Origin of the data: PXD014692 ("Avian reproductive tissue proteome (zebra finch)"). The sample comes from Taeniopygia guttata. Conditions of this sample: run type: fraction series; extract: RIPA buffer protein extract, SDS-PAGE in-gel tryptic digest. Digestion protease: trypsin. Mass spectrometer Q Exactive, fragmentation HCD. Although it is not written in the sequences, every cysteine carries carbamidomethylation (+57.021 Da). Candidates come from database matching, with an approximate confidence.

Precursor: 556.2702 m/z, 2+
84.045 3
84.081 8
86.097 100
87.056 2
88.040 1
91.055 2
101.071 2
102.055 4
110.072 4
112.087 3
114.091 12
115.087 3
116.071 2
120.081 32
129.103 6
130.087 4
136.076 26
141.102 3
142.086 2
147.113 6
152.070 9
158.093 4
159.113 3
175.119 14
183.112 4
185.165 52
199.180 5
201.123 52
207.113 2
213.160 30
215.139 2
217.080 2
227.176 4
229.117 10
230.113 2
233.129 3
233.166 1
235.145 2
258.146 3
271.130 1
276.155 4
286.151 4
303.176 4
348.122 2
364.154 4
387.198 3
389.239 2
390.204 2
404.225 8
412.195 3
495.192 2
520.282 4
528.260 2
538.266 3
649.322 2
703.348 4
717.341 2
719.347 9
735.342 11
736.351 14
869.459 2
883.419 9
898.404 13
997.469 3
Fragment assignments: imm E-H2O at 84.045, imm K-NH3 at 84.081, imm L/I at 86.097, a1 at 88.040, imm E at 102.055, imm F at 120.081, y1-H2O at 129.103, y1-NH3 at 130.087, y1 at 147.113, a2 at 201.123, SE internal at 217.080, b2 at 229.117, y2-H2O at 258.146, y2 at 276.155, SEM internal at 348.122, y3 at 389.239, FSEM internal at 495.192, y4 at 520.282, y5 at 649.322, y6 at 736.351, y7 at 883.419
Sequence: DLFSEMLEK
Confidence in the match: very high
Other possibilities: none close
Formula: C49H78N10O17S | Matched intensity: 50% | From protein: Intraflagellar transport protein 27 homolog (IFT27, A0A674HRZ3) | Taxon: Taeniopygia guttata